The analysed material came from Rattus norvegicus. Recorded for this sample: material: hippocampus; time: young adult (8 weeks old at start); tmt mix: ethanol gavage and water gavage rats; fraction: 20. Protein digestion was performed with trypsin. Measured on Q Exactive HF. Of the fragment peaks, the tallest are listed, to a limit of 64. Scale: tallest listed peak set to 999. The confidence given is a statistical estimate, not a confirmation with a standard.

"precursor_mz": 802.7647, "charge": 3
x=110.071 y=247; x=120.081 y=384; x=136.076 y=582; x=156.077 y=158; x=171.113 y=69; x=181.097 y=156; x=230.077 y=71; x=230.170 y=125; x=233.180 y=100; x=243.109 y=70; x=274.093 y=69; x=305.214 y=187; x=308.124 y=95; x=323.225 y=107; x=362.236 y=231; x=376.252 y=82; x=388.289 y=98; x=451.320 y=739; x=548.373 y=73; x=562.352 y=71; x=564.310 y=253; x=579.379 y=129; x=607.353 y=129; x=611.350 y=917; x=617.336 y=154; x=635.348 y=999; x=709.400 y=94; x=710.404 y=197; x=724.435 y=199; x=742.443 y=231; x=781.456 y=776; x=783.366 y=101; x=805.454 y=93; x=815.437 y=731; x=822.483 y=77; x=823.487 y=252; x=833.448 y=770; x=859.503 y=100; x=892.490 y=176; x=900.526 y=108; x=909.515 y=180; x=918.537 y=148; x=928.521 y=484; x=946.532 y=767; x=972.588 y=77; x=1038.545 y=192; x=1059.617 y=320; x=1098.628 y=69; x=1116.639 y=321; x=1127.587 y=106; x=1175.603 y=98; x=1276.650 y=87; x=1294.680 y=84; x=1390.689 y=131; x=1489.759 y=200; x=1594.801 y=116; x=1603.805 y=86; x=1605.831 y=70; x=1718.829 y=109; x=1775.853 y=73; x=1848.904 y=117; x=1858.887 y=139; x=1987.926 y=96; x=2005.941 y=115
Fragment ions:
y1+ +K[TMTpro]: 451.320
y2+ +C[Carbamidomethyl]: 611.350
y3+ +L: 724.435
y4+ +G: 781.456
y5+ +Q: 909.515
y7+ +SM: 1127.587
b1+ +[TMTpro]-G: 362.236
b2+ +W[Oxidation]: 564.310
b3+ +A: 635.348
b5+ +PT: 833.448
b6+ +L: 946.532
b7+ +I: 1059.617
b8+ +G: 1116.639
y5-NH3+: 892.490
b3-H2O+: 617.336
b5-H2O+: 815.437
b6-H2O+: 928.521
b8-H2O+: 1098.628
a3+: 607.353
a5+: 805.454
a6+: 918.537
IG internal: 171.113
GYS internal: 308.124
imm. Y: 136.076
tag ion: 305.214
Interpretation: [TMTpro]-GW[Oxidation]APTLIGYSMQGLC[Carbamidomethyl]K[TMTpro]
Probability: 90%
Could also be: none close
Modifications: a TMTpro tag on the N-terminus, oxidation on W2, carbamidomethylation on C15 and a TMTpro tag on K16; Calculated mass: 2405.2733 Da; Error: -0.4 ppm; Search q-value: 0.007; Protein's organism: Rattus norvegicus; Neutral mass: 2405.272 Da; Order not fixed by the main ion series: P4-T5, S10-M11